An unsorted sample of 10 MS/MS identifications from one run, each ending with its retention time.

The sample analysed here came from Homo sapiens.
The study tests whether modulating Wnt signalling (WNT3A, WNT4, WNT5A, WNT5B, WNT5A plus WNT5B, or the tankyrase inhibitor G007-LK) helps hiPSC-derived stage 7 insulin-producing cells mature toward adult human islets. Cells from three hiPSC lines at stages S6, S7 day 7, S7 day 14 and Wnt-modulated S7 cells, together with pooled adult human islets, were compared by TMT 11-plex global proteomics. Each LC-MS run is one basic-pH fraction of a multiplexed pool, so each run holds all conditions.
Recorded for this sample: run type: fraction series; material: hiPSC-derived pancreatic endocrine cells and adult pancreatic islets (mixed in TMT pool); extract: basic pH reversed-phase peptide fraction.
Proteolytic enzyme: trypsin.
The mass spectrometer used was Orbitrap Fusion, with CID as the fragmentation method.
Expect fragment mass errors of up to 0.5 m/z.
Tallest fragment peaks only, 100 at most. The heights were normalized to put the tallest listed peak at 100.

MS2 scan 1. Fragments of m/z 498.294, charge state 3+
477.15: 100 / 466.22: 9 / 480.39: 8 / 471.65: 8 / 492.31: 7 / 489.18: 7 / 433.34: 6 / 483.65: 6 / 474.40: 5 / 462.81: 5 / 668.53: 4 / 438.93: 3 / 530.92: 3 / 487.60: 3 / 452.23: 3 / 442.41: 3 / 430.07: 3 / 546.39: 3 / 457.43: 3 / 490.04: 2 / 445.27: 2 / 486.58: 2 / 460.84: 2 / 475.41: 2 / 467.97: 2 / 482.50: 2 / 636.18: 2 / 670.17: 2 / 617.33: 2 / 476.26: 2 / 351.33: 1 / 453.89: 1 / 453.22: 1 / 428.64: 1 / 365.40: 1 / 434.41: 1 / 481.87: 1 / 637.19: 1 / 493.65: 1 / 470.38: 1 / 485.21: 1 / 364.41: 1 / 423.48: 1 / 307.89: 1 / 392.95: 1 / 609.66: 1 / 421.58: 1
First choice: (+229.16)-RAASNM(+15.99)ALGK(+229.16) (confident)
Peak annotations: 433.34 is y2, 434.41 is y2 isotope, 438.93 is b6++, 457.43 is b2, 466.22 is b7-NH3++, 530.92 is b8++, 546.39 is y3
Recorded at 24.7 min

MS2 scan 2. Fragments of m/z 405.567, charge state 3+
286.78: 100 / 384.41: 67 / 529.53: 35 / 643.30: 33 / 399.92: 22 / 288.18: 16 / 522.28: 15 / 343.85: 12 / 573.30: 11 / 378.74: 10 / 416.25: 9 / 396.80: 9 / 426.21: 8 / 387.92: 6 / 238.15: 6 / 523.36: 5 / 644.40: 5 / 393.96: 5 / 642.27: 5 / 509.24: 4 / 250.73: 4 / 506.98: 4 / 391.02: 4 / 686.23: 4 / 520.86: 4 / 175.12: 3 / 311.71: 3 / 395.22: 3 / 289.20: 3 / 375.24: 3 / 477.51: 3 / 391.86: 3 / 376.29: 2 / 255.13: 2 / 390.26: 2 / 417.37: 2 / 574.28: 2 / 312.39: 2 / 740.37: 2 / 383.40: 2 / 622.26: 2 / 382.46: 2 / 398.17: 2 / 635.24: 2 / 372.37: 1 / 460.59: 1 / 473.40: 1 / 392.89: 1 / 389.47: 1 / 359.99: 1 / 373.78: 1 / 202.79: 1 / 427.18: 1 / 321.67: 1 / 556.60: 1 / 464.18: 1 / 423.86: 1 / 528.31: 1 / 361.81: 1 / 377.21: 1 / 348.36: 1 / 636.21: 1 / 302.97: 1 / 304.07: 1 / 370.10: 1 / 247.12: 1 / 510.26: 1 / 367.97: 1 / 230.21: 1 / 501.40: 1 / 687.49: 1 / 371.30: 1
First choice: (+229.16)-SVIIM(+15.99)NHR (confident)
Peak annotations: 175.12 is y1, 286.78 is y4++, 343.85 is y5++, 395.22 is b5++, 416.25 is b2, 417.37 is b2 isotope, 426.21 is y3, 427.18 is y3 isotope, 520.86 is b7++, 529.53 is b3, 573.30 is y4, 574.28 is y4 isotope, 686.23 is y5
Recorded at 27.3 min

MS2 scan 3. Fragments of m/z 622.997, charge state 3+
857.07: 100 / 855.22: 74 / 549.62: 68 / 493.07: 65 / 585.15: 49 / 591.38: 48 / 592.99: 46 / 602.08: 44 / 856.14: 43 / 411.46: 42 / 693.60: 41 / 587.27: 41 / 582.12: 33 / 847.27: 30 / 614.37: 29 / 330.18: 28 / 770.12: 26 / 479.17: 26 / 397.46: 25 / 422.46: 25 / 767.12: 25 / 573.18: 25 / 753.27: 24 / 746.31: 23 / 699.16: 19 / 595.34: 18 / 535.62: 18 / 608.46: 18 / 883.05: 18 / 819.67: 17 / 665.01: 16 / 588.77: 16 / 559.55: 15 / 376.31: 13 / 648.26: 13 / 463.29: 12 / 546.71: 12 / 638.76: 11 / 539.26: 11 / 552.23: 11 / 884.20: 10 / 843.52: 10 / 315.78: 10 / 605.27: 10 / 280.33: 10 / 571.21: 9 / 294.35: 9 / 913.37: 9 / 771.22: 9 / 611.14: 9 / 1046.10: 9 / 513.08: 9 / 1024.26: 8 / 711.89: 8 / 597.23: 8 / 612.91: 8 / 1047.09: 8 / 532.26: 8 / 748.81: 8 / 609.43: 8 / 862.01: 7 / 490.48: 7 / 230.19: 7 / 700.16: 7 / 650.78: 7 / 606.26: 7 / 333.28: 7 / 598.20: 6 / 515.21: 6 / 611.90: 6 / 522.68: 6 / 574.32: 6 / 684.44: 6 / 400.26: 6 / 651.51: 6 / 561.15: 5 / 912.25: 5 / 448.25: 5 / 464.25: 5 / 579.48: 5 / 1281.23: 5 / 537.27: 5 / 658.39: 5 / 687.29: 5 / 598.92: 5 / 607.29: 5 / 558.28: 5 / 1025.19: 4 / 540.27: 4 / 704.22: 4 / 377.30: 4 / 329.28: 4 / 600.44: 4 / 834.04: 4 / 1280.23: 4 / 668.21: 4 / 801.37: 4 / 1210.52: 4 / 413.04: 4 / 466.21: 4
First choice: (+229.16)-K(+229.16)AYYLAC(+57.02)GFC(+57.02)R (confident)
Peak annotations: 294.35 is b1++, 411.46 is b3++, 493.07 is b4++, 539.26 is y4, 540.27 is y4 isotope, 549.62 is b5++, 585.15 is b6++, 587.27 is b1, 605.27 is y9++, 658.39 is b2, 665.01 is b7++, 693.60 is b8++, 699.16 is y5, 700.16 is y5 isotope, 767.12 is b9++, 770.12 is y6, 771.22 is y6 isotope, 847.27 is b10++
Recorded at 80.5 min

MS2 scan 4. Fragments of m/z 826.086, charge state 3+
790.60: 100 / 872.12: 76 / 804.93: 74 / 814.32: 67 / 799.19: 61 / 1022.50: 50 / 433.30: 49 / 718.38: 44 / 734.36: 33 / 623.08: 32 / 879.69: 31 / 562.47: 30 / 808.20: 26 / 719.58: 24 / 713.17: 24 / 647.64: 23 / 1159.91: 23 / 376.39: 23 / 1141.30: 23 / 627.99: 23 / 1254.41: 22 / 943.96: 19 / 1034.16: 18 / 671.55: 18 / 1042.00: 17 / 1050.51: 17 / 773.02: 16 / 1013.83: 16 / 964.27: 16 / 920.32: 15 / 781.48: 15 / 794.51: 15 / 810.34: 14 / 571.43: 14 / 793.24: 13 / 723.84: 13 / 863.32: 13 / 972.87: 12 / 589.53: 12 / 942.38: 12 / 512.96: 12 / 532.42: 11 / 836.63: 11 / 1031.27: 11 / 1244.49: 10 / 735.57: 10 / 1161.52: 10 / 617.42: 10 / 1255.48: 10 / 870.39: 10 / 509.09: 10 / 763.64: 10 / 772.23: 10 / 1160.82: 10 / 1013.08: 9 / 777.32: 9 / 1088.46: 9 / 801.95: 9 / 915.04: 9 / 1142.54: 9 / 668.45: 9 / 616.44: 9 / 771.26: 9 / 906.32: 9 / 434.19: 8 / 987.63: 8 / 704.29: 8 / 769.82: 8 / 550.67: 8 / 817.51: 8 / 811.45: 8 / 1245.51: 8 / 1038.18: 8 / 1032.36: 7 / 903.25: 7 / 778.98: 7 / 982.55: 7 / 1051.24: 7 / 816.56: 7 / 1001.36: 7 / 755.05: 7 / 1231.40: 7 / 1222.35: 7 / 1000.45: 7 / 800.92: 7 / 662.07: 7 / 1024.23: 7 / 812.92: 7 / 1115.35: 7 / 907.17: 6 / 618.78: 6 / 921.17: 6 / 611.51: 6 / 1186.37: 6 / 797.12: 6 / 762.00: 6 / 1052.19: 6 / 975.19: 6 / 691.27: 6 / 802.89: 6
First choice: (+229.16)-SFM(+15.99)ESGGTVLSTNWSDVGK(+229.16) (confident)
Peak annotations: 433.30 is y2, 434.19 is y2 isotope, 532.42 is y3, 571.43 is b9++, 618.78 is b10-H2O++, 627.99 is b10++, 668.45 is y10++, 671.55 is b11++, 718.38 is y11++, 734.36 is y5, 778.98 is b13++, 797.12 is y13++, 872.12 is b14++, 920.32 is y6, 921.17 is y6 isotope, 972.87 is b16++, 1022.50 is b17++, 1141.30 is b9, 1222.35 is y9, 1254.41 is b10, 1255.48 is b10 isotope
Recorded at 143.2 min

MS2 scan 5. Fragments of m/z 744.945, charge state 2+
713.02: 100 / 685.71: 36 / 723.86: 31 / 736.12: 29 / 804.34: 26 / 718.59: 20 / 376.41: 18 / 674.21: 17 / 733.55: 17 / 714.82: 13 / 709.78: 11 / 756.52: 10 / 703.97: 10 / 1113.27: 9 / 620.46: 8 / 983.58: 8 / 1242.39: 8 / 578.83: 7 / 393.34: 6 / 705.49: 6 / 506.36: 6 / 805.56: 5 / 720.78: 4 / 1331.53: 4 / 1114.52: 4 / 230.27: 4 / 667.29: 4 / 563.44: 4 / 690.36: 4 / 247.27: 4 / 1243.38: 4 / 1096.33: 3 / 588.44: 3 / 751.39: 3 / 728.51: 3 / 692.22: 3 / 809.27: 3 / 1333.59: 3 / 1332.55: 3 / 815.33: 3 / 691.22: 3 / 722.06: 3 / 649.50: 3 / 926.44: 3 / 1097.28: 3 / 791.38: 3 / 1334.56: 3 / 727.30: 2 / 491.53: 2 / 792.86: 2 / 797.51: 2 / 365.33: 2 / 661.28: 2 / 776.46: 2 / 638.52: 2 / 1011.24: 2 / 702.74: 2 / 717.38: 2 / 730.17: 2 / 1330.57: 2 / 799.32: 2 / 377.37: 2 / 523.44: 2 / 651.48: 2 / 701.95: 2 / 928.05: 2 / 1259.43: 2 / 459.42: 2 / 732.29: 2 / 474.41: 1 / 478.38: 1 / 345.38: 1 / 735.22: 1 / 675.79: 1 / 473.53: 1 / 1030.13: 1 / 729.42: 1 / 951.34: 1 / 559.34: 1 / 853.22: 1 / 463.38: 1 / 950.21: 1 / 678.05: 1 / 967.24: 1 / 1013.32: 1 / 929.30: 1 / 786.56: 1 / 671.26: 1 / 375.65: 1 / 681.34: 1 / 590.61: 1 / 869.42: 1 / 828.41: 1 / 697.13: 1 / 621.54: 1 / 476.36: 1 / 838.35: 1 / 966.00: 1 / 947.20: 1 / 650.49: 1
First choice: (+229.16)-YLGGIAPPDK(+229.16) (confident)
Peak annotations: 365.33 is a1, 376.41 is y1, 377.37 is y1 isotope, 393.34 is b1, 506.36 is b2, 563.44 is b3, 588.44 is y3, 620.46 is b4, 621.54 is b4 isotope, 685.71 is y4, 705.49 is a5, 733.55 is b5, 736.12 is p-H2O++, 756.52 is y5, 983.58 is y8
Recorded at 100.6 min

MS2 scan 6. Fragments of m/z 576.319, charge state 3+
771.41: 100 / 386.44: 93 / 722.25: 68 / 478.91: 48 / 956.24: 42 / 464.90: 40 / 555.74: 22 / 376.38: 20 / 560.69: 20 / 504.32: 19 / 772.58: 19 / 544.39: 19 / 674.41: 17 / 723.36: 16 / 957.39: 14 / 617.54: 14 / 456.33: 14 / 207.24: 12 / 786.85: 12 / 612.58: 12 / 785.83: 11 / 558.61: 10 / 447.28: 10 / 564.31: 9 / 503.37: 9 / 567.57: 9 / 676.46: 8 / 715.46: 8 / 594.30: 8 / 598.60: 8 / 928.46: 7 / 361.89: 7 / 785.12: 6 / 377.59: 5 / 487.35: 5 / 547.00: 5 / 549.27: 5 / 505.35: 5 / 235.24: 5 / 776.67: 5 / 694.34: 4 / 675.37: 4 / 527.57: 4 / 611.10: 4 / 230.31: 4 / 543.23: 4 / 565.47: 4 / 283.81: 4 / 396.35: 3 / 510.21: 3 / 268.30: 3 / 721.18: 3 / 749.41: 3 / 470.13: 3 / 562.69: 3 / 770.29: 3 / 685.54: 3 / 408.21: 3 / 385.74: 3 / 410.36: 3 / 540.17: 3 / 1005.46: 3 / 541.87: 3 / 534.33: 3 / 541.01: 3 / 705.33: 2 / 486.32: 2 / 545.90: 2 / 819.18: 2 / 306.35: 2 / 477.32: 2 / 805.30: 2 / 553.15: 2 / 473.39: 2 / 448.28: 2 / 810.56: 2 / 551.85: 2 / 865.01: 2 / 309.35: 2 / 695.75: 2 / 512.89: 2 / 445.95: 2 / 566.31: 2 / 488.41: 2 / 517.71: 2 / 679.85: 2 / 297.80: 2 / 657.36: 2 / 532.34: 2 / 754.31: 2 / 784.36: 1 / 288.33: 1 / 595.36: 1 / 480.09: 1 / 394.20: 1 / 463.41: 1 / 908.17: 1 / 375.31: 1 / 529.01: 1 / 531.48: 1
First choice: (+229.16)-GC(+57.02)FQPHPGLQK(+229.16) (confident)
Peak annotations: 376.38 is y1, 386.44 is y5++, 447.28 is b2, 448.28 is b2 isotope, 478.91 is b6++, 486.32 is y2-H2O, 503.37 is y7++, 504.32 is y2, 505.35 is y2 isotope, 555.74 is b8++, 567.57 is y8++, 594.30 is b3, 595.36 is b3 isotope, 612.58 is b9++, 617.54 is y3, 674.41 is y4, 675.37 is y4 isotope, 676.46 is b10++, 705.33 is b4-NH3, 722.25 is b4, 723.36 is b4 isotope, 771.41 is y5, 772.58 is y5 isotope, 956.24 is b6, 957.39 is b6 isotope, 1005.46 is y7
Recorded at 55.2 min

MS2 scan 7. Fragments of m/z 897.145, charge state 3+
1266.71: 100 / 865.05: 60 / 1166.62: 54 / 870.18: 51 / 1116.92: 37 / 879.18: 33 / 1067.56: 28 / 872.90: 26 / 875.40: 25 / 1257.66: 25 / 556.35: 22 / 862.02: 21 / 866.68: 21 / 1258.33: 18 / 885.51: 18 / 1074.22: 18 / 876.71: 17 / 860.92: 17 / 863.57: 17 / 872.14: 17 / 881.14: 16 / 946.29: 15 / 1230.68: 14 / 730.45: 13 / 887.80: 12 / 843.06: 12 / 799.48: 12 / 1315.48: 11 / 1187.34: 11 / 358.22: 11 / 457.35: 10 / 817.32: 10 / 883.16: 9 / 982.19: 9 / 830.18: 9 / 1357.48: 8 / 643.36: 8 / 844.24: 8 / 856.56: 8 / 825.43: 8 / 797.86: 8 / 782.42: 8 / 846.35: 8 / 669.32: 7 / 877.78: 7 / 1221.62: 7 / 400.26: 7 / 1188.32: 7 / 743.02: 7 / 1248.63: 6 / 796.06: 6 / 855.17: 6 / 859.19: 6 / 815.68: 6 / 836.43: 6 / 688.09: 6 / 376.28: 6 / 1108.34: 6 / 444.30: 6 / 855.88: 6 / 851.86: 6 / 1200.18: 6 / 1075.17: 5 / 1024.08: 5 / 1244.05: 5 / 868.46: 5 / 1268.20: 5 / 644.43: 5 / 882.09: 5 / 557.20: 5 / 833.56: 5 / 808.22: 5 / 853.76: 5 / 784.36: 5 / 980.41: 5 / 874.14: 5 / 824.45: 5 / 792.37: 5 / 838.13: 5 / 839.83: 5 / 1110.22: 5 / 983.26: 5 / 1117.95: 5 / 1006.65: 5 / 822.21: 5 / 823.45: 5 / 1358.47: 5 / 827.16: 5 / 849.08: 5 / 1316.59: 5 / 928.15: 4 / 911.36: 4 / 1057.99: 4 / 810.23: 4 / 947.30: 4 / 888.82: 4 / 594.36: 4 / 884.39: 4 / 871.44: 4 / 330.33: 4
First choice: (+229.16)-QVVSSSEQLQSC(+57.02)QAEIIELRR (confident)
Peak annotations: 358.22 is b1, 444.30 is y3, 457.35 is b2, 556.35 is b3, 557.20 is b3 isotope, 643.36 is b4, 669.32 is y5-NH3, 730.45 is b5, 799.48 is y6, 817.32 is b6, 863.57 is y14-H2O++, 946.29 is b7 or b15++, 980.41 is y16++, 1024.08 is y17++, 1067.56 is y18++, 1116.92 is y19++, 1166.62 is y20++, 1258.33 is b20++, 1315.48 is b10, 1316.59 is b10 isotope
Recorded at 103.8 min

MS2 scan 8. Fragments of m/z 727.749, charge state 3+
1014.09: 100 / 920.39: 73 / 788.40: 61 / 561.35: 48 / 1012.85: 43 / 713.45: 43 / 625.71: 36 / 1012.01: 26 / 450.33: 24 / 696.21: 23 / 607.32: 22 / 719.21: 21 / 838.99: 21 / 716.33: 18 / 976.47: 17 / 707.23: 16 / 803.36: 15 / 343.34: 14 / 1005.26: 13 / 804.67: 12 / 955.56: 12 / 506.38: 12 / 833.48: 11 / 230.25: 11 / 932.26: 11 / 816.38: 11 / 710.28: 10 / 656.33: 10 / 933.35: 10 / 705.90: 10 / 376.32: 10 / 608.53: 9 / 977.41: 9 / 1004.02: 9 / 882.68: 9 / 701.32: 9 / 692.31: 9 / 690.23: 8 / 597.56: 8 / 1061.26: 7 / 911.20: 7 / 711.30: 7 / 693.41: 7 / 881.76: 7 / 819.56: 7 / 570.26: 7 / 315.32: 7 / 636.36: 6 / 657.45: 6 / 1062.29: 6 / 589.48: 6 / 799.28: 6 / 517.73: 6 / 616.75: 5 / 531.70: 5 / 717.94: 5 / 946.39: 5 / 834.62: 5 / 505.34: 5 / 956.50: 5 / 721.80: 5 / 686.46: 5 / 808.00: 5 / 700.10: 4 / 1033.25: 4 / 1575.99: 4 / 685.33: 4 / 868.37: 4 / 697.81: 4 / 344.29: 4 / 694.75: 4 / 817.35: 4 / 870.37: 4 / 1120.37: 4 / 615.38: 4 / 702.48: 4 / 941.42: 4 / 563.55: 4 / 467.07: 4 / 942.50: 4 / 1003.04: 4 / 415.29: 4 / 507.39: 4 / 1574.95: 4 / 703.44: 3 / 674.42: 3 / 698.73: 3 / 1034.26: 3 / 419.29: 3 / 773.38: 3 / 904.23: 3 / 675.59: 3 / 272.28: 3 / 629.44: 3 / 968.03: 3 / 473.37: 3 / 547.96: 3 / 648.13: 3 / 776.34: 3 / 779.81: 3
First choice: (+229.16)-IYTPVEESSIGK(+229.16)FPR (confident)
Peak annotations: 272.28 is y2, 315.32 is a1, 343.34 is b1, 419.29 is y3, 506.38 is b2, 507.39 is b2 isotope, 607.32 is b3, 625.71 is y9++, 686.46 is b4-H2O, 690.23 is y10++, 776.34 is y4, 788.40 is y12++, 803.36 is b5, 816.38 is y5-NH3, 817.35 is y5-NH3 isotope, 833.48 is y5, 834.62 is y5 isotope, 920.39 is y14++, 932.26 is b6, 955.56 is b13++, 1004.02 is b14++, 1574.95 is y12, 1575.99 is y12 isotope
Recorded at 126.3 min

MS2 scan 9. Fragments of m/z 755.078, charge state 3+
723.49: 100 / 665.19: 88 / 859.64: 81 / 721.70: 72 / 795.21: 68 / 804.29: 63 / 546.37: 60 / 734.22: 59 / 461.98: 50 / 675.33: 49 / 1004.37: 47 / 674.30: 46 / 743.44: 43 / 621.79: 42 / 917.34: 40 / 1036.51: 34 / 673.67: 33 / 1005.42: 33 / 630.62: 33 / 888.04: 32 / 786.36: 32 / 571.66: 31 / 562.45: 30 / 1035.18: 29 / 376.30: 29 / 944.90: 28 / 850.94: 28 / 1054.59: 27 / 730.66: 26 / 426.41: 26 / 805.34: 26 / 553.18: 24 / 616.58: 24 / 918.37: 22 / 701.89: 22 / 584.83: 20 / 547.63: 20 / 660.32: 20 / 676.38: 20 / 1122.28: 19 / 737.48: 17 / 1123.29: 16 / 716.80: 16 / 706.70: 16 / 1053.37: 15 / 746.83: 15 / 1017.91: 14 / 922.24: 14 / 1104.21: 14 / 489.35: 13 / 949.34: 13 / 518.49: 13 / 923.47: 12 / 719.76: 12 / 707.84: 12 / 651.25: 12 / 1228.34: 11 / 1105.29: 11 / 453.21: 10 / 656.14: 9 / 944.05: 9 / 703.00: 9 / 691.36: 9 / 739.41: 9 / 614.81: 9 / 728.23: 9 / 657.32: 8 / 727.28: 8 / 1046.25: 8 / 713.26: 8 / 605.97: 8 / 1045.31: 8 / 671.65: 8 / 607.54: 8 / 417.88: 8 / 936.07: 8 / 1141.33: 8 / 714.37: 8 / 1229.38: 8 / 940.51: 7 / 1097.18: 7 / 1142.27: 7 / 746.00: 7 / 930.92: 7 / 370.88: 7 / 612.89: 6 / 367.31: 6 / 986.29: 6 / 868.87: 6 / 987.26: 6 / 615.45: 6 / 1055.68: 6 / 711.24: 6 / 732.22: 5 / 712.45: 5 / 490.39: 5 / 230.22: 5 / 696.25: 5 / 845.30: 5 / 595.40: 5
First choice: (+229.16)-HNNQQALSHSIEEGLK(+229.16) (confident)
Peak annotations: 376.30 is y1, 426.41 is b5++, 453.21 is a2, 461.98 is b6++, 489.35 is y2, 490.39 is y2 isotope, 518.49 is b7++, 546.37 is y3, 571.66 is y8++, 614.81 is y9++, 630.62 is b9++, 671.65 is y10++, 674.30 is b10++, 675.33 is y4, 676.38 is y4 isotope, 706.70 is y11++, 723.49 is b4, 730.66 is b11++, 795.21 is b12++, 804.29 is y5, 805.34 is y5 isotope, 859.64 is b13++, 888.04 is b14++, 917.34 is y6, 918.37 is y6 isotope, 922.24 is b6, 944.90 is b15++, 949.34 is y15++, 1004.37 is y7, 1005.42 is y7 isotope, 1122.28 is b8, 1123.29 is b8 isotope, 1141.33 is y8
Recorded at 55.8 min

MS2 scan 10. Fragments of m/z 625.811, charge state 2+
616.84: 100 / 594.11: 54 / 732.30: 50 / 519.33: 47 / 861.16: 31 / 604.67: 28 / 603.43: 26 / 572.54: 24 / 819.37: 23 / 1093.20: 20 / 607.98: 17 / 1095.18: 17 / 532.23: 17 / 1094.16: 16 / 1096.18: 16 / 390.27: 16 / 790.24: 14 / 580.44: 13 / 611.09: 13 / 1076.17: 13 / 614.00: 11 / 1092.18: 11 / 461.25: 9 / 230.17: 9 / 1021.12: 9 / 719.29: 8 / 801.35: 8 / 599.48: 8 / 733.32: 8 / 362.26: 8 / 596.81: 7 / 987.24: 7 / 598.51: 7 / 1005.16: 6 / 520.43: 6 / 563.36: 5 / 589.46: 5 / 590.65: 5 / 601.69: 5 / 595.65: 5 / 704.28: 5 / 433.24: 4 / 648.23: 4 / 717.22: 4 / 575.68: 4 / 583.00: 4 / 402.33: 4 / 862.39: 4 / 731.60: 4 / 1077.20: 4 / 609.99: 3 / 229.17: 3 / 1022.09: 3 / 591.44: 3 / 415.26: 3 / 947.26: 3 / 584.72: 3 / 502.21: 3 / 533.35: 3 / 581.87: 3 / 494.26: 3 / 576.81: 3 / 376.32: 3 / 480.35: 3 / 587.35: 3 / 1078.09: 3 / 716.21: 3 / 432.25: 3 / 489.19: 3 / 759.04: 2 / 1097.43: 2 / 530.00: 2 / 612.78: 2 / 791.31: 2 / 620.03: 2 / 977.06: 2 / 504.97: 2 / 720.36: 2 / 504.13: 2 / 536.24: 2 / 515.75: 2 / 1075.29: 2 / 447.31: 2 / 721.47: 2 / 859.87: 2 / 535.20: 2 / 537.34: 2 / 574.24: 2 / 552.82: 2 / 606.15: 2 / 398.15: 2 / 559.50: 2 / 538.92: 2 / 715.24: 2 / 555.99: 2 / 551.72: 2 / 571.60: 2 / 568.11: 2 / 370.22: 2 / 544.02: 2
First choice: (+229.16)-C(+57.02)AAAESWAR (confident)
Peak annotations: 229.17 is y2-NH3, 362.26 is a1, 390.27 is b1, 415.26 is y3-NH3, 432.25 is y3, 433.24 is a2, 461.25 is b2, 502.21 is y4-NH3, 519.33 is y4, 520.43 is y4 isotope, 532.23 is b3, 533.35 is b3 isotope, 603.43 is b4, 616.84 is p-H2O++, 648.23 is y5, 719.29 is y6, 720.36 is y6 isotope, 732.30 is b5, 733.32 is b5 isotope, 790.24 is y7, 801.35 is b6-H2O, 819.37 is b6, 861.16 is y8
Recorded at 35.3 min